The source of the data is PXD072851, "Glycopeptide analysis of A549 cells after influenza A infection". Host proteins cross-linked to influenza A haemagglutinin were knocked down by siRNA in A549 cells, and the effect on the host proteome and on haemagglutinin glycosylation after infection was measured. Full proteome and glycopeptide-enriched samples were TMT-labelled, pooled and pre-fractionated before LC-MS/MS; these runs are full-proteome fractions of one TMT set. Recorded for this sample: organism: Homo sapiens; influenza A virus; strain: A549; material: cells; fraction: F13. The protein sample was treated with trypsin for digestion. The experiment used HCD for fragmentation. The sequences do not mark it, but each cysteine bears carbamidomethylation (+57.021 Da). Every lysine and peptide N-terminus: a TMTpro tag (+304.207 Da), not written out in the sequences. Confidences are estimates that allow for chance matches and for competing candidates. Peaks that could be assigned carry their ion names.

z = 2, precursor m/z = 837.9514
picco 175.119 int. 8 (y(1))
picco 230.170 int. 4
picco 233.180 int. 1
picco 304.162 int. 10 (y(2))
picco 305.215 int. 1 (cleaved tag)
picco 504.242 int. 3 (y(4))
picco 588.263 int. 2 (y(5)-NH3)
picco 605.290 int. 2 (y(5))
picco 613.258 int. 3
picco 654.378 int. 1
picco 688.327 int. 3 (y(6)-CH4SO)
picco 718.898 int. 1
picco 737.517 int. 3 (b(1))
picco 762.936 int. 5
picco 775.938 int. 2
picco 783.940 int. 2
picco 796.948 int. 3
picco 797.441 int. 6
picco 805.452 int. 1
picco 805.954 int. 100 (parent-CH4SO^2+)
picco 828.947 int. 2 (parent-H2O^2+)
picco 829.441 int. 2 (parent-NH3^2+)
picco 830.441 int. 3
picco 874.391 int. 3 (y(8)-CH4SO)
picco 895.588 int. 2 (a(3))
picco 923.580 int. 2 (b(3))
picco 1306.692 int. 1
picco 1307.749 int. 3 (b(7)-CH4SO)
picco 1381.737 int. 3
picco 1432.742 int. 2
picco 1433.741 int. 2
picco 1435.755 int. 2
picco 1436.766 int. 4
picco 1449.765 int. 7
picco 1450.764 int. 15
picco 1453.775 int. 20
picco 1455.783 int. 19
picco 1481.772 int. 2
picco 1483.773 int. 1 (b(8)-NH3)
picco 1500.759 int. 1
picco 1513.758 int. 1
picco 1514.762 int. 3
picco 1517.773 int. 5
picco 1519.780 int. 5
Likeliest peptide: KGEM[+15.9949]TAEER, 90%
Mods: oxidation on M4
Calculated mass: 1673.8904 Da
Precursor mass error: -1.3 ppm
Matched intensity: 54%
Backbone bonds with an ion: 6 of 8
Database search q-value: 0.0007
Protein: Probable ATP-dependent RNA helicase DDX27 (DDX27, Q96GQ7)
Location: 660-668
Protein's organism: Homo sapiens
Order not shown by the fragments: G2-E3, A6-E7